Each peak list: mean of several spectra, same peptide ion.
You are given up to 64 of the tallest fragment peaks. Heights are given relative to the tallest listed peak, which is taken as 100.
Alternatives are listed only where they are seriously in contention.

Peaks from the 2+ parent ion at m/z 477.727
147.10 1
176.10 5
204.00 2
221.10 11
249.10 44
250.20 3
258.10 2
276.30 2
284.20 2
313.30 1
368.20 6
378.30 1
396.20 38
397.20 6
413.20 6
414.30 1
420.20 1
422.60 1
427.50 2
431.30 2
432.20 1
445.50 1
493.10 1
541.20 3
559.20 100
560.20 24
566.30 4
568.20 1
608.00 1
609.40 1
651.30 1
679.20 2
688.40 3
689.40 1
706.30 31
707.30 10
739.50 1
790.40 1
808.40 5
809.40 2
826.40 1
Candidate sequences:
1. E(-18.01)HFPWEK (0.99)
Formula: C47H59N11O11
Theoretical neutral mass: 953.4396 Da
Share of listed intensity explained: 88%
Cleavages seen: 4 of 6
Protein: S-adenosylmethionine synthase (metK, P0A817)
Location: 364-370
Species: Escherichia coli
Fragment matches:
147.10 1 unassigned
176.10 5 unassigned
204.00 2 unassigned
221.10 11 a2
249.10 44 b2
250.20 3 unassigned
258.10 2 y2-H2O
276.30 2 y2
284.20 2 unassigned
313.30 1 unassigned
368.20 6 a3
378.30 1 unassigned
396.20 38 b3
397.20 6 b3 iso1
413.20 6 y6-H2O 2+
414.30 1 unassigned
420.20 1 unassigned
422.60 1 unassigned
427.50 2 unassigned
431.30 2 unassigned
432.20 1 unassigned
445.50 1 unassigned
493.10 1 unassigned
541.20 3 y4-H2O
559.20 100 y4
560.20 24 y4 iso1
566.30 4 unassigned
568.20 1 unassigned
608.00 1 unassigned
609.40 1 unassigned
651.30 1 unassigned
679.20 2 b5
688.40 3 y5-H2O
689.40 1 unassigned
706.30 31 y5
707.30 10 y5 iso1
739.50 1 unassigned
790.40 1 unassigned
808.40 5 b6
809.40 2 b6 iso1
826.40 1 unassigned

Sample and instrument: Organism of origin: Escherichia coli. The method of fragmentation was CID. Fragments were measured at unit resolution, so match them within 0.5 m/z.